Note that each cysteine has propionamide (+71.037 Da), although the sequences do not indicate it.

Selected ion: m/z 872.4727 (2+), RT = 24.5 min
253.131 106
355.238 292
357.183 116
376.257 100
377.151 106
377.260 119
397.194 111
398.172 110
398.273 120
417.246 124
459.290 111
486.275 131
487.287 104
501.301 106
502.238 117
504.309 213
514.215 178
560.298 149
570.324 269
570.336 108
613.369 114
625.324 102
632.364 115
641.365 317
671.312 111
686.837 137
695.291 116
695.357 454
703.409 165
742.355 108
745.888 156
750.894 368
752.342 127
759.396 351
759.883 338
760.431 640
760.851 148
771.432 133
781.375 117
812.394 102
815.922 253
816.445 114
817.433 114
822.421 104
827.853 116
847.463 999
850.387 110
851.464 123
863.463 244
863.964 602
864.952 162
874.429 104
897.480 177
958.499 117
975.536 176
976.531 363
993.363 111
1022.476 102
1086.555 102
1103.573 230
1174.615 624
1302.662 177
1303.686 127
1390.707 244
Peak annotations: 376.257 y(3), 504.309 y(4), 632.364 y(5), 703.409 y(6), 760.431 y(7), 847.463 y(8), 975.536 y(9), 1103.573 y(10), 1174.615 y(11), 1302.662 y(12), 695.357 y(13)(2+), 759.396 y(14)(2+), 815.922 y(15)(2+), 355.238 b(3), 570.324 b(5), 641.365 b(6), 897.480 b(8), 487.287 y(4)-NH3, 958.499 y(9)-NH3, 1086.555 y(10)-NH3, 686.837 y(13)-NH3(2+), 613.369 a(6), 863.463 parent-H2O(2+), 863.964 parent-NH3(2+)
Rank 1: LLQSQAQQSGAQQTKK [99%]
PTMs: none | Mass error: +1.9 ppm | Bond coverage: 13 of 15 | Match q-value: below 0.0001 | Source protein: Septin-11 (SEPTIN11, Q9NVA2) | Location: 404-419 | Precursor neutral mass: 1742.931 Da | Specificity: one end was not made by the enzyme | Residues the ladder does not order: T14-K16

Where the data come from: This one is from Homo sapiens. Peptides were produced with trypsin as the protease. The instrument was timsTOF Pro.